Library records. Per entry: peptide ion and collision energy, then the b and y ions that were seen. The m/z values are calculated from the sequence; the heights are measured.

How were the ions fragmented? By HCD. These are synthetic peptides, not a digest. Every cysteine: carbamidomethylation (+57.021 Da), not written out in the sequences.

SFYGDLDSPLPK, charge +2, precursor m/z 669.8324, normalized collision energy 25
	147.113 4 = y1
	235.108 90 = b2
	244.166 44 = y2
	357.250 2 = y3
	398.171 21 = b3
	454.302 13 = y4
	455.193 6 = b4
	541.334 28 = y5
	552.782 95 = y10++
	570.219 8 = b5
	626.316 6 = y11++
	656.361 40 = y6
	683.304 4 = b6
	769.445 23 = y7
	798.330 3 = b7
	884.472 26 = y8
	885.362 3 = b8
	941.494 100 = y9
	1095.499 5 = b10
	1104.557 90 = y10

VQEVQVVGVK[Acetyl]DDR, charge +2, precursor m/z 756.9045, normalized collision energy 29
	175.119 12 = y1
	228.134 76 = b2
	290.146 14 = y2
	357.177 86 = b3
	405.173 7 = y3
	456.245 32 = b4
	575.278 28 = y4
	584.304 19 = b5
	674.347 9 = y5
	683.372 20 = b6
	731.368 98 = y6
	782.441 3 = b7
	830.437 100 = y7
	839.462 3 = b8
	929.505 66 = y8
	1057.564 92 = y9
	1156.632 63 = y10
	1285.675 79 = y11

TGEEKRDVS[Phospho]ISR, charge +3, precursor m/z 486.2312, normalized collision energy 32
	159.076 100 = b2
	175.119 33 = y1
	262.151 32 = y2
	288.119 27 = b3
	321.155 5 = y5++
	351.182 10 = b6++
	375.235 43 = y3
	408.696 45 = b7++
	417.162 9 = b4
	456.719 11 = y7++
	458.230 14 = b8++
	520.766 17 = y8++
	542.233 11 = y4
	585.287 25 = y9++
	641.302 11 = y5
	641.787 4 = b11++
	649.809 20 = y10++
	678.319 36 = y11++
	816.385 11 = b7

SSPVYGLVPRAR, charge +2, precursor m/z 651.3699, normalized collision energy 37
	175.071 5 = b2
	175.119 17 = y1
	246.156 3 = y2
	272.124 12 = b3
	356.235 1 = y6++
	371.193 12 = b4
	384.746 3 = y7++
	466.277 17 = y8++
	499.310 23 = y4
	515.811 5 = y9++
	564.338 100 = y10++
	591.277 1 = b6
	598.378 11 = y5
	607.854 15 = y11++
	704.361 1 = b7
	711.462 9 = y6
	768.484 38 = y7
	931.547 41 = y8
	1030.616 10 = y9

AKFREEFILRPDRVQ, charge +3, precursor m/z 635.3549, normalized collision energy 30
	147.076 100 = y1
	200.139 7 = b2
	402.246 20 = y3
	454.735 7 = b7++
	511.277 13 = b8++
	572.335 47 = y9++
	614.326 53 = y5
	636.857 13 = y10++
	645.870 27 = b10++
	701.378 20 = y11++
	751.909 27 = b12++
	761.394 13 = b6

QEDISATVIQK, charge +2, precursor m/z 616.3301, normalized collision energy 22
	147.113 9 = y1
	258.108 17 = b2
	275.171 11 = y2
	373.135 8 = b3
	388.255 12 = y3
	486.219 9 = b4
	487.324 9 = y4
	552.301 2 = y10++
	588.372 21 = y5
	659.409 31 = y6
	746.441 100 = y7
	844.405 2 = b8
	974.552 26 = y9
	1103.594 3 = y10

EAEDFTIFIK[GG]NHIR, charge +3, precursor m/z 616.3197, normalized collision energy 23
	175.119 4 = y1
	201.087 9 = b2
	270.156 1 = y4++
	288.203 2 = y2
	330.130 2 = b3
	391.225 7 = y5++
	425.262 2 = y3
	445.157 1 = b4
	447.767 9 = y6++
	521.301 45 = y7++
	539.305 4 = y4
	577.843 39 = y8++
	628.367 100 = y9++
	701.901 51 = y10++
	759.415 61 = y11++
	781.443 4 = y5
	823.936 48 = y12++
	859.455 7 = y13++
	894.527 2 = y6
	1041.595 3 = y7

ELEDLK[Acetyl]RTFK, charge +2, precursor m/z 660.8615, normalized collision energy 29
	147.113 83 = y1
	243.134 31 = b2
	294.181 29 = y2
	417.763 36 = y6++
	487.203 25 = b4
	539.798 46 = y8++
	551.330 72 = y4
	596.340 47 = y9++
	721.436 100 = y5
	834.520 40 = y6
	926.494 25 = b7
	949.547 92 = y7
	1078.589 96 = y8
	1174.610 92 = b9

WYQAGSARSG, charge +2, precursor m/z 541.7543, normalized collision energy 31
	267.635 1 = y6++
	319.172 3 = y3
	350.150 21 = b2
	367.183 3 = y8++
	390.210 9 = y4
	448.715 2 = y9++
	477.242 8 = y5
	478.208 8 = b3
	534.263 46 = y6
	549.246 2 = b4
	605.300 79 = y7
	733.359 100 = y8
	896.422 35 = y9

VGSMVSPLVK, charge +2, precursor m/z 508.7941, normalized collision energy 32
	147.113 18 = y1
	157.097 54 = b2
	244.129 40 = b3
	246.181 18 = y2
	321.713 1 = y6++
	359.265 4 = y3
	375.170 12 = b4
	387.233 5 = y7++
	456.318 72 = y4
	474.238 2 = b5
	543.350 87 = y5
	642.419 100 = y6
	771.407 5 = b8
	773.459 29 = y7
	860.491 35 = y8
	917.512 75 = y9